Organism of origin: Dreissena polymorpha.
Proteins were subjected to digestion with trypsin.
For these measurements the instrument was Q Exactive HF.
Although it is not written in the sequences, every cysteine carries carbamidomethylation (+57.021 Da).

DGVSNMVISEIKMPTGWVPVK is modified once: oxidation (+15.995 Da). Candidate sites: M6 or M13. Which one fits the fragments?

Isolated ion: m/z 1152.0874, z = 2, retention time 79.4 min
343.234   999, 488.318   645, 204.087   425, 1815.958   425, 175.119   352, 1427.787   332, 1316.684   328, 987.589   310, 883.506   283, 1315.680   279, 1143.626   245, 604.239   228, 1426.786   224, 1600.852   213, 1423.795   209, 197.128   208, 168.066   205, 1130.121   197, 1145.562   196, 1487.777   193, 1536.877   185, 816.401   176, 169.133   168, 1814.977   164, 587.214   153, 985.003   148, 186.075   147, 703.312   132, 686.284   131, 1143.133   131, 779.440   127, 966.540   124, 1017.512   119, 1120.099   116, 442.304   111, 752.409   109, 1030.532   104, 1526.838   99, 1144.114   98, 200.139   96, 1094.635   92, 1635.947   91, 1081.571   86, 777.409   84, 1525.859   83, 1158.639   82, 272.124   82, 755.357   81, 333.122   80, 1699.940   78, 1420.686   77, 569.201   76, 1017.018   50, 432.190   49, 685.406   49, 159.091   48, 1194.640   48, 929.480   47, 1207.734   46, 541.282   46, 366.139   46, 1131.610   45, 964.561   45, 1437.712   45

Fits M13, not M6: b(6) at 604.239, b(11) at 1145.562 and y(14) at 1600.852. The location is M13: DGVSNMVISEIKM(ox)PTGWVPVK.

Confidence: 99%
Peak annotations: y(3) (343.234), y(4) (442.304), y(6) (685.406), y(8) (883.506), y(9) (1030.532), y(10) (1158.639), y(13) (1487.777), y(14) (1600.852), y(15) (1699.940), b(3) (272.124), b(6) (604.239), b(7) (703.312), b(8) (816.401), b(11) (1145.562), b(13) (1420.686), y(9)-64 (966.540), y(10)-64 (1094.635), y(13)-64 (1423.795), y(14)-64 (1536.877), y(15)-64 (1635.947), b(6)-17 (587.214), b(7)-17 (686.284), p-64^2 (1120.099), int SNM (333.122), int VSNM (432.190), imm. W (159.091)